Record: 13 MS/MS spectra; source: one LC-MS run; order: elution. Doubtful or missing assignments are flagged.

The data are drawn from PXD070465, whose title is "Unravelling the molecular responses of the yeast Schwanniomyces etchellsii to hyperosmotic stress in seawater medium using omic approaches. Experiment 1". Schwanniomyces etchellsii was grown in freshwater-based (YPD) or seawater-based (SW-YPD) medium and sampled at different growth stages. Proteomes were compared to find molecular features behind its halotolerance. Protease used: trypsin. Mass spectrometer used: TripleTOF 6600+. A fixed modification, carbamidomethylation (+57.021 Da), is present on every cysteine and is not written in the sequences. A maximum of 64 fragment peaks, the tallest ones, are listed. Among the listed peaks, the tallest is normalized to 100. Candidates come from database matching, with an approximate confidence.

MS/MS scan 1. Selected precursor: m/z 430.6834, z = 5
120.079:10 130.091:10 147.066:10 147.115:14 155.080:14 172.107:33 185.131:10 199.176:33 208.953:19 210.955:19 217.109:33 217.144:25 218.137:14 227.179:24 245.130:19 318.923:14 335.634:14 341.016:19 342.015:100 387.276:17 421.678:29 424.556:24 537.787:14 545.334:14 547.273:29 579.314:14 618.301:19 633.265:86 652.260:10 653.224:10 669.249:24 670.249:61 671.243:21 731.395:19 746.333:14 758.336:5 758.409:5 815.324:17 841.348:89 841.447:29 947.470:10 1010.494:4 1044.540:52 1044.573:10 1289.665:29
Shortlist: not identified

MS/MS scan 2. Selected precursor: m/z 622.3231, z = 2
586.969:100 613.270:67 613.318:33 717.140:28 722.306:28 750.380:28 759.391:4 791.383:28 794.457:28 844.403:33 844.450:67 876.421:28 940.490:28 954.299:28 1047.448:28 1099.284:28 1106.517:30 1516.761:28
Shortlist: unassigned

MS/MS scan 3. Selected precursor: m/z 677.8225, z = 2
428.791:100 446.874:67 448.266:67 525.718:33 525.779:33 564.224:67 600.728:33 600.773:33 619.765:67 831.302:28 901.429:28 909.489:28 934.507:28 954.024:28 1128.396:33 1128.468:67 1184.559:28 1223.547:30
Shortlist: unknown

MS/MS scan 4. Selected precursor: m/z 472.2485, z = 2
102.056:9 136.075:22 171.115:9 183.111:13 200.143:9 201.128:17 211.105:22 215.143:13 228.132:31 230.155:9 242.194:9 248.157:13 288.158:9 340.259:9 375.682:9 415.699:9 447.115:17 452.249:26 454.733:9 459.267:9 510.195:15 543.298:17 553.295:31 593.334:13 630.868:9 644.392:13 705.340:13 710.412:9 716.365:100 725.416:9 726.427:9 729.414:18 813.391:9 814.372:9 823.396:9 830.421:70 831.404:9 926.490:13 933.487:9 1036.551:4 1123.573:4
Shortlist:
  LNYTGFTK (0.85)
Matched intensity: 40%
Fragment matches:
716.365: y6+
228.132: b2+
553.295: y5+
452.249: y4+
136.075: Imm-Y
211.105: b2-NH3+
248.157: y2+
415.699: y7++
813.391: y7-NH3+

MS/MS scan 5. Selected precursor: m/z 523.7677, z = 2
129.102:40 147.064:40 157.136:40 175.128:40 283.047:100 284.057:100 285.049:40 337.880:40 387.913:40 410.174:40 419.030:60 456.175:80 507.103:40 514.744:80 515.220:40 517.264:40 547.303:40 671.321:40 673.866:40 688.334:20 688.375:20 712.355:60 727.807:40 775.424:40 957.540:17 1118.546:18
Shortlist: not identified

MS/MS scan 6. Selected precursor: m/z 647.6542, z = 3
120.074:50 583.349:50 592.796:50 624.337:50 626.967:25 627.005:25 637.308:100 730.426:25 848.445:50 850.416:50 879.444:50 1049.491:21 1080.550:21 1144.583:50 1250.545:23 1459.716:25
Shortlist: unknown

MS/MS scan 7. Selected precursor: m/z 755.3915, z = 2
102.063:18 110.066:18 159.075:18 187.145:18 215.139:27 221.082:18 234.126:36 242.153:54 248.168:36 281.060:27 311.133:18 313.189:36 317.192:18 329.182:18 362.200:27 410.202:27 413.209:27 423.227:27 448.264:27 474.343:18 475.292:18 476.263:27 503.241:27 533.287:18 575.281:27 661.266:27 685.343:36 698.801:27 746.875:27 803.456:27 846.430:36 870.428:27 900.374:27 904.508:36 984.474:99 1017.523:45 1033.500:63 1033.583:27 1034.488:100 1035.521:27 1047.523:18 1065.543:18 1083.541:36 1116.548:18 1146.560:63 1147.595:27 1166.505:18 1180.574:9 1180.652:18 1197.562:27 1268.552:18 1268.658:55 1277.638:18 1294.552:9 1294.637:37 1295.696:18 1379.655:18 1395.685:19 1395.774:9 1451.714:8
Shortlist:
  LQANVGGYNAVFEK (0.80)
Fragment matches:
984.474: y9+
242.153: b2+
313.189: b3+
1083.541: y10+
410.202: b4-NH3+
423.227: y3+
746.875: precursor-NH3++
870.428: y7+
1065.543: y10-H2O+
1379.655: y13-NH3+
1180.574: y11-NH3+

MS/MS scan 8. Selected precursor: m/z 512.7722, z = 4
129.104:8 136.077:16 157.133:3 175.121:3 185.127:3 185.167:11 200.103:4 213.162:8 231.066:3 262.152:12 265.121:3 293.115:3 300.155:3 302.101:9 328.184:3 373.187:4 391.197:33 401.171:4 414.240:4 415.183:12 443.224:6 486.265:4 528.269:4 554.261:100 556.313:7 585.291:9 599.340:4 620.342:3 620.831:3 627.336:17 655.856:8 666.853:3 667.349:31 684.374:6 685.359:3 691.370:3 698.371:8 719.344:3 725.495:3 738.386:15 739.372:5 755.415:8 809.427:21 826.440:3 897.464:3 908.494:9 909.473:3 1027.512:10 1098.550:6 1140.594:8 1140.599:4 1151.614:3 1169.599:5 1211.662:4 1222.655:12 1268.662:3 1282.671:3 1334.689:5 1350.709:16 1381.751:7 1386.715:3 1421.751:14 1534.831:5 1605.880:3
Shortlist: no confident match

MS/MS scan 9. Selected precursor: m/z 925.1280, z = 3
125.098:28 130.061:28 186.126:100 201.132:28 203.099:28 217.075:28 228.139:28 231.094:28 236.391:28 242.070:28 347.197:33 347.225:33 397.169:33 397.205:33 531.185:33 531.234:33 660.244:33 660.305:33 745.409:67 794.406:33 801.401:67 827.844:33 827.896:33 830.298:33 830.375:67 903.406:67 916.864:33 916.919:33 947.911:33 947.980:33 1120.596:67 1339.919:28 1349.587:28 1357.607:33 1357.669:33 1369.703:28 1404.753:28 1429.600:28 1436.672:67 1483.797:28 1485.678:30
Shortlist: no confident match

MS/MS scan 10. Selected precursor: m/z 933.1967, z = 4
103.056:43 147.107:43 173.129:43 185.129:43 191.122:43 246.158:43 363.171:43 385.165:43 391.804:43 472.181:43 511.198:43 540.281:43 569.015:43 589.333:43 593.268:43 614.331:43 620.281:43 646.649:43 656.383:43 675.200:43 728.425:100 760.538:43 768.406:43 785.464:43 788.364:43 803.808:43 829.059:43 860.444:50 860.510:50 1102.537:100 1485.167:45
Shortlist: not identified

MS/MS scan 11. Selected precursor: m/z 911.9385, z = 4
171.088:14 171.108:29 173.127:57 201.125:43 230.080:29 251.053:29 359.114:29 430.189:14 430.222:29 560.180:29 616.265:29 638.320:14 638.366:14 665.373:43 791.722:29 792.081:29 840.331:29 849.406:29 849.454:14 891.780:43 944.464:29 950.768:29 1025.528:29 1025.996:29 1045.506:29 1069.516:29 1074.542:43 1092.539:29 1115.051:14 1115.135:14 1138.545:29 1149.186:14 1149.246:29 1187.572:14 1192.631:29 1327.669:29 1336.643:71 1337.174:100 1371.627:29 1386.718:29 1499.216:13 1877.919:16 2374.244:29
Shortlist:
  TVNDEGEEVPDLASVHEDKLPEDYANLLSGFNK (0.60)
Fragment matches:
1336.643: y24++
173.127: a2+
201.125: b2+
665.373: y6+
616.265: b6+
1045.506: y18++
1138.545: y20++
1327.669: y24-H2O++
430.189: b4+

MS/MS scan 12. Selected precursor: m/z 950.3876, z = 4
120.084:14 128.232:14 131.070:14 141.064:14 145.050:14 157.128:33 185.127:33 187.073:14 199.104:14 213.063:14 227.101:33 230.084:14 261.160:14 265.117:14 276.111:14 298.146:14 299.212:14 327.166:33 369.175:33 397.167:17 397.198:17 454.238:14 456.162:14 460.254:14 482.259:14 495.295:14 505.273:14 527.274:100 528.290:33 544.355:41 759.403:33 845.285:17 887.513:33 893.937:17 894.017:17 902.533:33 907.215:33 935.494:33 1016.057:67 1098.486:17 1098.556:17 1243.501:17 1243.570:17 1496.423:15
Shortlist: unidentified

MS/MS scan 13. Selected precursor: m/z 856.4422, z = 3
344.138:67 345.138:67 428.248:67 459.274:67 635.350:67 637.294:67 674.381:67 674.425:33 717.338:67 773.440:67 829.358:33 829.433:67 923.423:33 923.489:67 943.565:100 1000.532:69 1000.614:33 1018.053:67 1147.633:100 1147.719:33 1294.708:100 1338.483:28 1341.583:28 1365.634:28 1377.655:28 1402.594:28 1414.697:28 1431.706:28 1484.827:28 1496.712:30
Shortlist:
  VENIVDTTGAGDTFFGGIVSQLAQK (0.60)
Fragment matches:
943.565: y9+
1147.633: y11+
1294.708: y12+
345.138: int. AGDT
428.248: int. IVSQ
674.381: y6+
773.440: y7+